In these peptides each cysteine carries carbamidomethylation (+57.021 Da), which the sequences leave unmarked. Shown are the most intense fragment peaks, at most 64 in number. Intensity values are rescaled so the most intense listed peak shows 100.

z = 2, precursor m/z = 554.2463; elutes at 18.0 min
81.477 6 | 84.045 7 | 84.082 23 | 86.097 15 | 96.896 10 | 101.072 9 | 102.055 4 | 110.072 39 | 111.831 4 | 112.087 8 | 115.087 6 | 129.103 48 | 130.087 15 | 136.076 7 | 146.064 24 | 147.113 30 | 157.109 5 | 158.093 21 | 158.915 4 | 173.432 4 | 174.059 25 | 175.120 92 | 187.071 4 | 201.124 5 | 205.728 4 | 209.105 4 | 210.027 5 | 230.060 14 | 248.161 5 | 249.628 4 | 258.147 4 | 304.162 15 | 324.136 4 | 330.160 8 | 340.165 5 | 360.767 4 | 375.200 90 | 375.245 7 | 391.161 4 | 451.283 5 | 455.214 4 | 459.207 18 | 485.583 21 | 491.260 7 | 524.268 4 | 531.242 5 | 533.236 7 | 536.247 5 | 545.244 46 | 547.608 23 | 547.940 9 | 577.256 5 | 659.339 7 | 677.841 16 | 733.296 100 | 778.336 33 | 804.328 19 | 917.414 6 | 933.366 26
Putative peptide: [+42.0106]-MRGGSSDAER (0.99)
Mods: acetylation on the N-terminus
Molecular formula: C41H70N16O18S
Calculated monoisotopic mass: 1106.4775 Da
Precursor error: +0.5 ppm
Explained intensity: 56%
Cleavages seen: 6 of 9
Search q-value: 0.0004
Source protein: Mitochondrial adenyl nucleotide antiporter SLC25A23 (Slc25a23, Q6GQS1)
Location: 1-10
Taxon: Mus musculus
Order taken from the database: G3-S5, S6-D7
Fragment assignments:
- 175.120: y1
- 304.162: y2
- 375.200: y3
- 577.256: y5
- 778.336: y8
- 174.059: b1
- 330.160: b2
- 531.242: b5
- 733.296: b7
- 804.328: b8
- 157.109: y1-H2O
- 158.093: y1-NH3
- 324.136: y6-NH3++
- 917.414: y9-NH3
- 459.207: y9-NH3++
- 146.064: a1
- 545.244: precursor-H2O++
- 187.071: int. DA
- 84.045: E-H2O immonium
- 102.055: E immonium
- 112.087: R-NH3 immonium

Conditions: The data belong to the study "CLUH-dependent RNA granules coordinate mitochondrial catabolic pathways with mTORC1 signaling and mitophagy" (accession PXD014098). Sample from Mus musculus. Sample details: material: primary hepatocytes; genotype: liver-specific Cluh knockout. The protease used was trypsin. Peptides were fragmented with HCD and the spectra were recorded on Q Exactive.